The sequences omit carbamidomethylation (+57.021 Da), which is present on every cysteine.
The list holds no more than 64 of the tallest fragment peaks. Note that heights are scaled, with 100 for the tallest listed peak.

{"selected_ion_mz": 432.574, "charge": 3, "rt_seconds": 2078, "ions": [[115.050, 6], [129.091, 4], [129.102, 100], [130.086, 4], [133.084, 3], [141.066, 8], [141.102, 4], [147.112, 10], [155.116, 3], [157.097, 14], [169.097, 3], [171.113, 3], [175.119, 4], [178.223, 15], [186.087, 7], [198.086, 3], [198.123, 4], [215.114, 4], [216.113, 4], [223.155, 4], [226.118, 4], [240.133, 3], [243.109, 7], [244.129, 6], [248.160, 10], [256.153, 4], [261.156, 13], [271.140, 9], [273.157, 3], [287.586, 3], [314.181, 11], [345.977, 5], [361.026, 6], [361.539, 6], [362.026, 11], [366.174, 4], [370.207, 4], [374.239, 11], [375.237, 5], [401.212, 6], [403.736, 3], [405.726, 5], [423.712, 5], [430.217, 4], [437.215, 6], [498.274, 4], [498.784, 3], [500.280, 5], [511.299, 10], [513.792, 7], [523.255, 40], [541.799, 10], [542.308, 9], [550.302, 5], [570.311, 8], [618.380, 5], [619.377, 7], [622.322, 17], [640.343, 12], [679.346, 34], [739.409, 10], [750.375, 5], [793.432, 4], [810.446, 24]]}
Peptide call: GVSK[GG]AVEHINK (confidence 0.99)
Theoretical neutral mass: 1294.6993 Da; Intensity explained: 47%; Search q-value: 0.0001; Source protein: Alpha-enolase (ENO1, P06733); Organism: Homo sapiens; Precursor neutral mass: 1294.700 Da
Interpreted peaks: a2 at 129.102, y1-NH3 at 130.086, y1 at 147.112, b2 at 157.097, int AV at 171.113, b3-H2O at 226.118, b3 at 244.129, y4++ at 256.153, y2 at 261.156, int K[GG]A at 314.181, int VEH at 366.174, y6++ at 370.207, y3 at 374.239, int SK[GG]A at 401.212, y7++ at 405.726, int AVEH at 437.215, int VSK[GG]A at 500.280, y4 at 511.299, y9++ at 570.311, y5 at 640.343, y6 at 739.409, y7 at 810.446
Further peaks fit a co-eluting peptide: GGAGVGSMTK, 2+, precursor 432.72. Ions: b2 at 115.050, b3 at 186.087, b4 at 243.109, y2 at 248.160, y5 at 523.255, y6 at 622.322, y7 at 679.346, y8 at 750.375

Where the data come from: In terms of species, the sample is from Homo sapiens. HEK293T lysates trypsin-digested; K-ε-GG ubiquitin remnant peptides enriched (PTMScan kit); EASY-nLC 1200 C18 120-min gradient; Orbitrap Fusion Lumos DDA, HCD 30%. Conditions of this sample: strain: HEK293T; material: cells; genotype: mysterin RZ finger mutant (H4509A) overexpression; extract: K-ε-GG ubiquitin remnant peptide enrichment. Proteins were subjected to digestion with trypsin. Acquisition details: instrument Orbitrap Fusion Lumos, fragmentation HCD.